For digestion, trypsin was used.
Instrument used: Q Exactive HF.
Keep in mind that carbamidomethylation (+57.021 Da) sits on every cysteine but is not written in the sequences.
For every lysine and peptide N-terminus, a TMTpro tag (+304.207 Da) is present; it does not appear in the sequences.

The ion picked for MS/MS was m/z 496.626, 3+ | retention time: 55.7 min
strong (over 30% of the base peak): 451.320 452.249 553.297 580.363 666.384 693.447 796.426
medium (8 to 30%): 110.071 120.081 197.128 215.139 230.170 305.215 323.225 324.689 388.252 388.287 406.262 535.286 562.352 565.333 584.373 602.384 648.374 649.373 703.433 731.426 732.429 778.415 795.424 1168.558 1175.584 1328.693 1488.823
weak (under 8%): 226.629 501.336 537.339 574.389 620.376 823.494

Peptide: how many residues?
7 amino acid residues.

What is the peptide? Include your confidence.
  TM[Oxidation]LELEK [confident, 99%]

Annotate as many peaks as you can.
[(305.215, "intact tag"), (406.262, "b1"), (451.320, "y1"), (535.286, "b2-H2O"), (553.297, "b2"), (562.352, "y2-H2O"), (580.363, "y2"), (602.384, "b3-CH4SO"), (648.374, "b3-H2O"), (666.384, "b3"), (693.447, "y3"), (731.426, "b4-CH4SO"), (795.424, "b4")]

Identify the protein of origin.
Secernin-1 (Scrn1, Q6AY84), residues 371 to 377.